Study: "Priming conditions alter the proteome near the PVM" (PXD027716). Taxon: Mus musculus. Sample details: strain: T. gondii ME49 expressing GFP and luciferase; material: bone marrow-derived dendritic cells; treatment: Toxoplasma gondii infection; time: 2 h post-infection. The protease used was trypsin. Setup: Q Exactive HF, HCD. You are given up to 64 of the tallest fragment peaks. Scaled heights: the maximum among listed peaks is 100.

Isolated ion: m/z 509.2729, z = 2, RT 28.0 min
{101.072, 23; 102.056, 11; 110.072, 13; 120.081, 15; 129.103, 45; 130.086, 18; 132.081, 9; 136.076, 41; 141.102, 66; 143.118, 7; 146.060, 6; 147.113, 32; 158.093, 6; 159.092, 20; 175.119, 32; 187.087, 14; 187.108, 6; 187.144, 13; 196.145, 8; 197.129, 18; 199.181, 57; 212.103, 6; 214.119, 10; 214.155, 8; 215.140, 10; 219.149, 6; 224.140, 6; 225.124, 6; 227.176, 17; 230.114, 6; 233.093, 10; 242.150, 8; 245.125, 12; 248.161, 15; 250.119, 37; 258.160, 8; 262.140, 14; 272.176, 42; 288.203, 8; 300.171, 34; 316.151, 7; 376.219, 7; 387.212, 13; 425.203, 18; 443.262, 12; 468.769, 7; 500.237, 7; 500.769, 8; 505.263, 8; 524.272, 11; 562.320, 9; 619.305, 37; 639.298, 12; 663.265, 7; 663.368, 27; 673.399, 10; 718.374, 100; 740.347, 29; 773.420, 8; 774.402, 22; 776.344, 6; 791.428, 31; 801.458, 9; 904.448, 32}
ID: IWVNEQTK, probability 99%
Modified residues: none; Theoretical neutral mass: 1016.5291 Da; Error: +2.1 ppm; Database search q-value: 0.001
Marked peaks:
Imm-Q	101.072
Imm-E	102.056
y1-18	129.103
y1-17	130.086
y1	147.113
Imm-W	159.092
y2	248.161
a2	272.176
b2	300.171
y3	376.219
y4	505.263
y5	619.305
y6	718.374
y7	904.448
Likely also present: NYTDVYDK (2+), giving y2 262.140, y3 425.203, y4 524.272, y5 639.298, y6 740.347